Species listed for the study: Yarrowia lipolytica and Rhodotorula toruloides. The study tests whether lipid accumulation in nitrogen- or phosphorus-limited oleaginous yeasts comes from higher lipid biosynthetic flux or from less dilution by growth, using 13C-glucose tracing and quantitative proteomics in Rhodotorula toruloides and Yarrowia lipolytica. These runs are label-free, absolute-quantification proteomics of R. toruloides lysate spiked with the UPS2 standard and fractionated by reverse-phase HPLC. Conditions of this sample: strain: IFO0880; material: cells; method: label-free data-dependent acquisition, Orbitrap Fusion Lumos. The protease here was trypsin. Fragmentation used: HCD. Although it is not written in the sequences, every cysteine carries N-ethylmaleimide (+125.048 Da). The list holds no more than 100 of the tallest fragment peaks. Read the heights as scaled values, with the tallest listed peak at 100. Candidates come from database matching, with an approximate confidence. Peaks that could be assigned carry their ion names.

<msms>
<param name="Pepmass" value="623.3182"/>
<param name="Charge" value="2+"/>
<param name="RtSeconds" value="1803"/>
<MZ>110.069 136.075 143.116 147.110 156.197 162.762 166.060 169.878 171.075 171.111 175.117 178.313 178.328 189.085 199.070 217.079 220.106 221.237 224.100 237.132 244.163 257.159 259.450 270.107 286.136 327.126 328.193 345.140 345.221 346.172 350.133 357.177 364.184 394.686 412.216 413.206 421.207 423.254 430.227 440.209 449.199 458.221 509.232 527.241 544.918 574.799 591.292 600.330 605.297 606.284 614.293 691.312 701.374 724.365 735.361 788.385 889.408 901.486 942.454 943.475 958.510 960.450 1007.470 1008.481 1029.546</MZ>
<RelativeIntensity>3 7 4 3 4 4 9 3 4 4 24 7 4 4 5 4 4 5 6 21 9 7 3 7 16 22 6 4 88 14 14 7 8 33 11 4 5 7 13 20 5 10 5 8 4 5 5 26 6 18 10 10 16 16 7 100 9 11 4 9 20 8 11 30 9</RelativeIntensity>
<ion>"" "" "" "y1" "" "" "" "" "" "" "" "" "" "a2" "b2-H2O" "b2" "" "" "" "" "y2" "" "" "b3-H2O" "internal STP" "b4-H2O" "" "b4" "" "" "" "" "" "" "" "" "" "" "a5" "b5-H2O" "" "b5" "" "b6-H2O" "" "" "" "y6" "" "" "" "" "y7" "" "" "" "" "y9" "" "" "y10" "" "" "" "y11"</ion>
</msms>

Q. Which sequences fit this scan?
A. ESAGLSTPTSAPK (firm, 99%)